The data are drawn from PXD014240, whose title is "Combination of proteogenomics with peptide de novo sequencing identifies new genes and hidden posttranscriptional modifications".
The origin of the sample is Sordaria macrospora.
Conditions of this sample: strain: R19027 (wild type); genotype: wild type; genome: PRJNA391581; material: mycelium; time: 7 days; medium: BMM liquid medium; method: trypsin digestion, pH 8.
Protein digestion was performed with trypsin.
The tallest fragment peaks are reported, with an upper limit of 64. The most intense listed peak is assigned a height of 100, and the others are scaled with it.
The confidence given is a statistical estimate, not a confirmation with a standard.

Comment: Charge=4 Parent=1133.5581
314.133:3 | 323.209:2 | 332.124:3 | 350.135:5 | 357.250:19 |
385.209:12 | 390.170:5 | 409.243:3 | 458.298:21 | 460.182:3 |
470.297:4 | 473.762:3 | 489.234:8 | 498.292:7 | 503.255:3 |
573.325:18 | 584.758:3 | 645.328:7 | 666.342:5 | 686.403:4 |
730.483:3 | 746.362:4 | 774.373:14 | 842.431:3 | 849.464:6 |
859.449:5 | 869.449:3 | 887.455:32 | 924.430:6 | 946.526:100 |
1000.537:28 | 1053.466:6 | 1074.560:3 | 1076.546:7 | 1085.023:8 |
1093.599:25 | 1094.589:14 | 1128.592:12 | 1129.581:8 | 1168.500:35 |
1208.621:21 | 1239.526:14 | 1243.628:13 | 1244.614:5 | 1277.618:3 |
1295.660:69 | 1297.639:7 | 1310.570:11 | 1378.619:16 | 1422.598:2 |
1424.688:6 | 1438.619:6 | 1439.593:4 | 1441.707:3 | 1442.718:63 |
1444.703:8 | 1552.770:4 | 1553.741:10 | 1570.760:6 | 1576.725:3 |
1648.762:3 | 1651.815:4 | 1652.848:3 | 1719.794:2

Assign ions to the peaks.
{"DPT internal": 314.133, "PPK internal": 323.209, "FSD-H2O internal": 332.124, "FSD internal": 350.135, "y3": 357.250, "b4": 385.209, "LM[Oxidation]E internal": 390.170, "PTPL internal": 409.243, "y4": 458.298, "a5": 470.297, "y8^2": 473.762, "PYID internal": 489.234, "b5": 498.292, "ELLM[Oxidation] internal": 503.255, "y5": 573.325, "b6": 645.328, "PPKLDD internal": 666.342, "y6": 686.403, "b7": 774.373, "y7": 849.464, "b8-H2O": 869.449, "b8": 887.455, "y8": 946.526, "b9": 1000.537, "y9": 1093.599, "b10": 1128.592, "y10": 1208.621, "b11": 1243.628, "y11": 1295.660, "b13-NH3": 1424.688, "b13": 1441.707, "y12": 1442.718, "y13-H2O": 1552.770, "y13-NH3": 1553.741, "y13": 1570.760, "b31^2": 1719.794}

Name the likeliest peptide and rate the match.
AAELLM[Oxidation]ELLQDPTPLPPKLDDEEEDAAQFSDFPYIDTPIK (99%)